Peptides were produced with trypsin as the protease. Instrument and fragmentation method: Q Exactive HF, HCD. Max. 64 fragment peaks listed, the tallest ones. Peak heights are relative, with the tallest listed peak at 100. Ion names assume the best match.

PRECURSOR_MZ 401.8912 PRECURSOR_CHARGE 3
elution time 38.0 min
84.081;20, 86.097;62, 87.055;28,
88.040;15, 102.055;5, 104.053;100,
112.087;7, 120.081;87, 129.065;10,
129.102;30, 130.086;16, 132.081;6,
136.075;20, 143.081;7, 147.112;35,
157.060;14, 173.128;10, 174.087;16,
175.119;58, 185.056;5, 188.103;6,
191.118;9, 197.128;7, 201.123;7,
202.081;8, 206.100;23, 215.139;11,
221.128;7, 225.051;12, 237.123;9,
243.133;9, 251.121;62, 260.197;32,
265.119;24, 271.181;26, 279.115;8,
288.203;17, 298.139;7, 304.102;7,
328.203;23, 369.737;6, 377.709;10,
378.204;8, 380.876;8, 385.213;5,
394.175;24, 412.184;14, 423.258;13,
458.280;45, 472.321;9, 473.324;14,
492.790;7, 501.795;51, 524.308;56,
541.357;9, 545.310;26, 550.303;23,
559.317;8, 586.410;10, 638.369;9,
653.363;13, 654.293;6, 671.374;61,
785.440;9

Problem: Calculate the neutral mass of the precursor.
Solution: Mass (neutral) 1202.652 Da, computed as (m/z − 1.00728) × 3.

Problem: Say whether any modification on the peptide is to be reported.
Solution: No, nothing to report.

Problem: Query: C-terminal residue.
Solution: The residue is arginine (R).

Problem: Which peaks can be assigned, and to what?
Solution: y1 +R = 175.119 | y4 +PLR = 541.357 | y4^2 = 271.181 | y5^2 +N = 328.203 | y7^2 +LF = 458.280 | y8^2 +S = 501.795 | y9^2 +S = 545.310 | b2 +NS = 202.081 | y5-NH3 = 638.369 | y6-NH3 = 785.440 | y8-H2O^2 = 492.790 | b2-NH3 = 185.056 | a1 = 87.055 | a2 = 174.087 | immonium L/I = 86.097 | immonium R-NH3 = 112.087 | immonium F = 120.081

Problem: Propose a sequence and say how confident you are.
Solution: NSSLFNPLRR - 99%

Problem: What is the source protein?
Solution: Penicillin-binding protein 1A (SAMN05192540_1242, A0A1H4LB51, Maribacter dokdonensis), residues 220 to 229; the same sequence is also encoded elsewhere (other genes: 3).

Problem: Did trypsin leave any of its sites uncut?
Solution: Uncut after R9; total 1.

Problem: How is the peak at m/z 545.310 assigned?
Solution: Assignment for m/z 545.310: y9^2, i.e. the last 9 residues (SSLFNPLRR), charge 2+.

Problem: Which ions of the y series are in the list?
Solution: y1, y4, y5, y7, y8 and y9.